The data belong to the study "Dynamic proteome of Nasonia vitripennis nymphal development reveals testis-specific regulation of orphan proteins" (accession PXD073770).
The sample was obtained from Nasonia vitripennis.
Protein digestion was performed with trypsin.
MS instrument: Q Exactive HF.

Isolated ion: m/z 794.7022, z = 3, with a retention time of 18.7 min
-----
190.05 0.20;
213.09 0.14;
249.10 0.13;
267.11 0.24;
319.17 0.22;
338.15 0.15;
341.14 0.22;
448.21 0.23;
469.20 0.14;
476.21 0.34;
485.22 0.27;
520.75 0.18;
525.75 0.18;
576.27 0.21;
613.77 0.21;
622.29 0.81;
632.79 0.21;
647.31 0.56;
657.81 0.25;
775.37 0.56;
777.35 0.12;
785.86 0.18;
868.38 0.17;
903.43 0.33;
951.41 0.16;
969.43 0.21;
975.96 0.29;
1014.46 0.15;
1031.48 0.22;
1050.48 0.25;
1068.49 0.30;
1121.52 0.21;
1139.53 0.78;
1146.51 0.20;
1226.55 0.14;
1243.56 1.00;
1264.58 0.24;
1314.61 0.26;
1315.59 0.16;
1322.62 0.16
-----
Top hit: TPTDSHTQTVAPDQQQAQEGSR 0.99
Modifications: none | Chemical formula: C95H152N32O40 | Precursor mass error: +0.2 ppm | Matched intensity: 82% | Backbone bonds with an ion: 12 of 21 | From protein: Rab proteins geranylgeranyltransferase component A (100116455, A0A7M7G2A1) | Residues: 464-485 | Species: Nasonia vitripennis | Neutral mass: 2381.085 Da | Order not fixed by the main ion series: T1-Q8, G20-R22
Fragment matches:
-----
190.05 0.20 = n/a;
213.09 0.14 = int(PD);
249.10 0.13 = n/a;
267.11 0.24 = n/a;
319.17 0.22 = y3;
338.15 0.15 = n/a;
341.14 0.22 = int(PDQ);
448.21 0.23 = y4;
469.20 0.14 = int(PDQQ);
476.21 0.34 = b9-H2O++;
485.22 0.27 = b9++;
520.75 0.18 = n/a;
525.75 0.18 = b10-H2O++;
576.27 0.21 = y5;
613.77 0.21 = y11-NH3++;
622.29 0.81 = y11++;
632.79 0.21 = n/a;
647.31 0.56 = y6;
657.81 0.25 = y12++;
775.37 0.56 = y7;
777.35 0.12 = n/a;
785.86 0.18 = n/a;
868.38 0.17 = b8;
903.43 0.33 = y8;
951.41 0.16 = b9-H2O;
969.43 0.21 = b9;
975.96 0.29 = y18-NH3++;
1014.46 0.15 = y9-NH3;
1031.48 0.22 = y9;
1050.48 0.25 = b10-H2O;
1068.49 0.30 = b10;
1121.52 0.21 = b11-H2O;
1139.53 0.78 = b11;
1146.51 0.20 = y10;
1226.55 0.14 = y11-NH3;
1243.56 1.00 = y11;
1264.58 0.24 = n/a;
1314.61 0.26 = y12;
1315.59 0.16 = n/a;
1322.62 0.16 = n/a
-----